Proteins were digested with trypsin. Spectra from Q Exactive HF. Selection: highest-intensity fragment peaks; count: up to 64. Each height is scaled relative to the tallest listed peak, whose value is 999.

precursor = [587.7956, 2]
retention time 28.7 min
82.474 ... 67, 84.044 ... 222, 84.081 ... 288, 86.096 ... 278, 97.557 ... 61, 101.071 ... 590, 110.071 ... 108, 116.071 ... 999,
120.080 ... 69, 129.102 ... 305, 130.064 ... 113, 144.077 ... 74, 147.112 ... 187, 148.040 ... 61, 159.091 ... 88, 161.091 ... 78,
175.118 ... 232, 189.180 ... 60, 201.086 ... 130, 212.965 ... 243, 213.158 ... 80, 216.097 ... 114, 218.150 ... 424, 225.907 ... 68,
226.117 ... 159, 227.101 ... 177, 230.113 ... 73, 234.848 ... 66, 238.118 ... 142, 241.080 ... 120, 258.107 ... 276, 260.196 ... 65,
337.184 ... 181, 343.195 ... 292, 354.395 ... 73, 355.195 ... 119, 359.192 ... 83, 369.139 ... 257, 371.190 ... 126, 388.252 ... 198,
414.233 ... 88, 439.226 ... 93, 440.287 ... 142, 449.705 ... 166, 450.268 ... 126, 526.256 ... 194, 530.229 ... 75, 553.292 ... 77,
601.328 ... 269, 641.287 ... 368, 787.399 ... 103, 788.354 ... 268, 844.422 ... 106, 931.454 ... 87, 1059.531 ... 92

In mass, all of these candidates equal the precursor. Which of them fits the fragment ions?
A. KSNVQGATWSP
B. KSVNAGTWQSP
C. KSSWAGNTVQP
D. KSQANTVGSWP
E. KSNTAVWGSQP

Option E: KSNTAVWGSQP. Matched b and y ions: 2 for A, 3 for B, 4 for C, 2 for D and 6 for E.

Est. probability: 99%
Assignments: 84.044 imm. Q-17 | 84.081 imm. K-17 | 101.071 imm. Q | 116.071 y1 | 159.091 imm. W | 226.117 y2-18 | 227.101 y2-17 | 601.328 b6 | 787.399 b7 | 844.422 b8 | 931.454 b9 | 1059.531 b10